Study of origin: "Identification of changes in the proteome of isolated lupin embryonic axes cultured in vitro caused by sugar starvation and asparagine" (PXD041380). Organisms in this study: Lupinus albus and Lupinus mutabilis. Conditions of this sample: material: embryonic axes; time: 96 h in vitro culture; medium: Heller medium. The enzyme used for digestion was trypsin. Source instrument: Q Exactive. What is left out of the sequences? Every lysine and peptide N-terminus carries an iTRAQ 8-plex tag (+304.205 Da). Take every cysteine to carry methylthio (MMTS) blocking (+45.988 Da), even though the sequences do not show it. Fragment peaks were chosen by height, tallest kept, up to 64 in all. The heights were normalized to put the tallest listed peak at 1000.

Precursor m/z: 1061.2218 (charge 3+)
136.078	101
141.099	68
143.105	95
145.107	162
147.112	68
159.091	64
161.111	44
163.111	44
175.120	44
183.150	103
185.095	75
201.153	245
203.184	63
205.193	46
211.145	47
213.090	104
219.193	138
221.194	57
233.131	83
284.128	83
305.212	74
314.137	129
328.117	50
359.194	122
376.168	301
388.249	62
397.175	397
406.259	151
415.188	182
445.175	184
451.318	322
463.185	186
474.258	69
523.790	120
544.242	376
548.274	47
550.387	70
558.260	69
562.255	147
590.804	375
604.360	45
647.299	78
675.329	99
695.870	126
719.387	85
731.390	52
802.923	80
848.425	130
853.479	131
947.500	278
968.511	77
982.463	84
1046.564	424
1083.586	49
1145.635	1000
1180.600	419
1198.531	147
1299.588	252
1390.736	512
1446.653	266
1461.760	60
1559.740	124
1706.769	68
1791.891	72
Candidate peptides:
- TPTDEVVVPYDSLAPLPDDSSEVK, 99%
Modifications: only the fixed ones; Molecular formula: C127[13C]14H225N31[15N]2O49; Monoisotopic mass: 3180.6539 Da; Precursor error: -3.3 ppm; Explained intensity: 48%; Bonds covered: 13 of 23; Neutral mass: 3180.644 Da; Specificity: one end was not made by the enzyme; Residues the ladder does not order: P2-T3, P9-L13, P15-L16, P17-D18, D19-E22
Explained peaks: immonium Y at 136.078; int PL-CO at 183.150; int PL at 211.145; tag ion at 305.212; b(1) at 406.259; y(1) at 451.318; int PYDS at 463.185; y(2) at 550.387; y(8) 2+ at 590.804; b(3) at 604.360; int PYDSLA at 647.299; y(10) 2+ at 695.870; b(4) at 719.387; y(11) 2+ at 731.390; b(5) at 848.425; b(6) at 947.500; y(6) at 968.511; b(7) at 1046.564; b(8) at 1145.635; y(8) at 1180.600; y(10) at 1390.736; y(11) at 1461.760